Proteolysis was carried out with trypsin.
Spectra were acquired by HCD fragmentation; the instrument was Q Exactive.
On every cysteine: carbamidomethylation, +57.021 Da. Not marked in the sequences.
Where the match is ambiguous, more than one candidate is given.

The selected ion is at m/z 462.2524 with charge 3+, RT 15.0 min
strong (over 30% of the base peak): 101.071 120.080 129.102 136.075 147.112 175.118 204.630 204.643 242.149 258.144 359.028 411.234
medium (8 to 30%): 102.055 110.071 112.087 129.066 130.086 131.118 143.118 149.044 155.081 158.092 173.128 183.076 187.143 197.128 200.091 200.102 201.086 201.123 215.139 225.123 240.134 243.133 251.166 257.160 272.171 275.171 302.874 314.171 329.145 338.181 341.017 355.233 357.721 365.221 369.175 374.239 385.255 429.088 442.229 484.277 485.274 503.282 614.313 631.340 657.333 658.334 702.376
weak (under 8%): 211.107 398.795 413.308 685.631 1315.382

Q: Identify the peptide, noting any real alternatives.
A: LQLEAQAQEVQK, high, 99%

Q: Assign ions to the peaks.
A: imm Q (101.071); imm E (102.055); y1-H2O (129.102); y1-NH3 (130.086); y1 (147.112); b2-NH3 (225.123); b2 (242.149); y2-H2O (257.160); y2-NH3 (258.144); y2 (275.171); internal-LEA (314.171); internal-EAQ (329.145); b3 (355.233); y3 (374.239); internal-QLEA (442.229); b4 (484.277); y4-H2O (485.274); y4 (503.282); y5-NH3 (614.313); y5 (631.340); y6 (702.376)

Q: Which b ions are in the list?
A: b2, b3 and b4.